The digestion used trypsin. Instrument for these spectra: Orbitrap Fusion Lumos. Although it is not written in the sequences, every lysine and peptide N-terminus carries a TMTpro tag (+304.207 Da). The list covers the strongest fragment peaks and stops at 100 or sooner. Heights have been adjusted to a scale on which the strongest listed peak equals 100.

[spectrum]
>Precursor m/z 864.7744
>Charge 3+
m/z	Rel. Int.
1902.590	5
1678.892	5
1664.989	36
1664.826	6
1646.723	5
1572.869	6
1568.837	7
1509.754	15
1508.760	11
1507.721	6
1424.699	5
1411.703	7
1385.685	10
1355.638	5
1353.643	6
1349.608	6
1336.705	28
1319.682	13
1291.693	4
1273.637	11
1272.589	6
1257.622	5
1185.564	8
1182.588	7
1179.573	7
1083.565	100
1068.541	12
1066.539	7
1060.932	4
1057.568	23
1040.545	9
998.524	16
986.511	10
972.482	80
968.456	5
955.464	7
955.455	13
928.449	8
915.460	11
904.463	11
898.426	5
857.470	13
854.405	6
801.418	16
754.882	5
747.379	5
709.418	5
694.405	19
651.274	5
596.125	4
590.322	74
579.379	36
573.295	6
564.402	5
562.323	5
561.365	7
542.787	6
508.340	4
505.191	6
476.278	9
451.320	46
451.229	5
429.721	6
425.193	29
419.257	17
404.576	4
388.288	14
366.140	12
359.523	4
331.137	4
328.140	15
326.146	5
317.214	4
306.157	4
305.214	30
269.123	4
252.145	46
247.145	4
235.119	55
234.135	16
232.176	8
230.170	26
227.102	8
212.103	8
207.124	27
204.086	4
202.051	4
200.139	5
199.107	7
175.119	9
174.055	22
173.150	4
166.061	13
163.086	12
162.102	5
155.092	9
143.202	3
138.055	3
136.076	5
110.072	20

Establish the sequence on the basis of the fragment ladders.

Precursor record: m/z 864.7744 | charge 3+ | neutral mass 2591.301 Da.

y series, C-terminal residue first, counted from water plus a proton (19.018):
y1 451.320: +432.302 = K(+304.21)
y2 579.379: +128.059 = Q
y3 694.405: +115.026 = D
y4 857.470: +163.065 = Y
y5 986.511: +129.041 = E
y6 1083.565: +97.054 = P
y7 1273.637: +190.072 = W(+3.99)
Last y ion to MH+: 1318.67 = an open gap

b ladder, starting at 1.007 for a proton, read from the N-terminus:
b1 419.257: +418.250 = N with the terminal +304.21
b2 476.278: +57.021 = G
b3 590.322: +114.044 = N
b5 801.418: +211.096 = perhaps N + P (order unknown)
b? 915.460: +114.042 = a mass that would fit N, or G + G
b? 972.482: +57.022 = G
b? 1319.682: +347.200 = an open gap
b? 1509.754: +190.072 = W(+3.99)

From these steps alone: NGN[gap 211.096][gap 114.042]G[gap 347.200]W(kyn)PEYDQK.

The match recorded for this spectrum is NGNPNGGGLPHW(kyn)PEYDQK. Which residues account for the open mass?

211.096 Da is PN, whose residues add up to 211.096.
114.042 Da is GG, whose residues add up to 114.043.
347.200 Da is LPH, whose residues add up to 347.196.
Its calculated mass is 2591.301 Da, and the precursor gives 2591.301.

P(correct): 90%
Marked peaks: 451.32 y1, 579.38 y2, 694.41 y3, 857.47 y4, 986.51 y5, 1083.57 y6, 1273.64 y7, 419.26 b1, 476.28 b2, 590.32 b3, 801.42 b5, 915.46 b7, 972.48 b8, 1319.68 b11, 1509.75 b12, 561.37 y2-H2O, 1066.54 y6-NH3, 573.30 b3-NH3, 898.43 b7-NH3, 955.46 b8-NH3, 1068.54 b9-NH3, 562.32 a3, 199.11 int(PE-CO), 207.12 int(PH-CO), 212.10 int(NP), 227.10 int(PE), 235.12 int(PH), 269.12 int(GNP), 326.15 int(NPN), 328.14 int(HW(kyn)), 425.19 int(PHW(kyn)), 505.19 int(PEYD), 110.07 imm H, 136.08 imm Y, 305.21 intact tag